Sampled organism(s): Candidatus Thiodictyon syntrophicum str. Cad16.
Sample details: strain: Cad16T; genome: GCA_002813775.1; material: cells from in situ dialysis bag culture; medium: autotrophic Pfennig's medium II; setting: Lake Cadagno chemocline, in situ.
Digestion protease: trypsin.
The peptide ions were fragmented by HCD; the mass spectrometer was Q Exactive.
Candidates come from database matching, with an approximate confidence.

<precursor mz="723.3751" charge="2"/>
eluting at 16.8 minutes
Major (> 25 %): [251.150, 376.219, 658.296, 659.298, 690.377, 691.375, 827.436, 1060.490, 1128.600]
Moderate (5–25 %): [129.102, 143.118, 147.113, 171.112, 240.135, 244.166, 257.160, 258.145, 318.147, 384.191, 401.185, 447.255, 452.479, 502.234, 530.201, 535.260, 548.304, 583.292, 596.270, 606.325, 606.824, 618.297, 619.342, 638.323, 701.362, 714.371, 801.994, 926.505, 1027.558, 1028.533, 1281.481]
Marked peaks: 147.11: y1 +K | 376.22: y3 +TQ | 447.26: y4 +A | 548.30: y5 +T | 619.34: y6 +A | 690.38: y7 +A | 827.44: y8 +H | 926.51: y9 +V | 1027.56: y10 +T | 1128.60: y11 +T | 638.32: y12++ +M(ox) | 171.11: b2 +GL | 318.15: b3 +M(ox) | 129.10: y1-H2O | 257.16: y2-H2O | 258.15: y2-NH3 | 606.33: y12-CH4SO++ | 401.19: b4-H2O | 502.23: b5-H2O | 143.12: a2 | 691.38: p-CH4SO++ | 714.37: p-H2O++ | 606.82: y12-CH4SO++ iso1
Proposed sequence: GLM(ox)TTVHAATATQK
Match confidence: firm, 99%
Other candidates: none
Theoretical neutral mass: 1444.7344 Da
Precursor error: +0.9 ppm
Bond coverage: 11 of 13
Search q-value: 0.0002
Protein's organism: Candidatus Thiodictyon
Residues whose order the peaks leave open: G1-L2, T12-Q13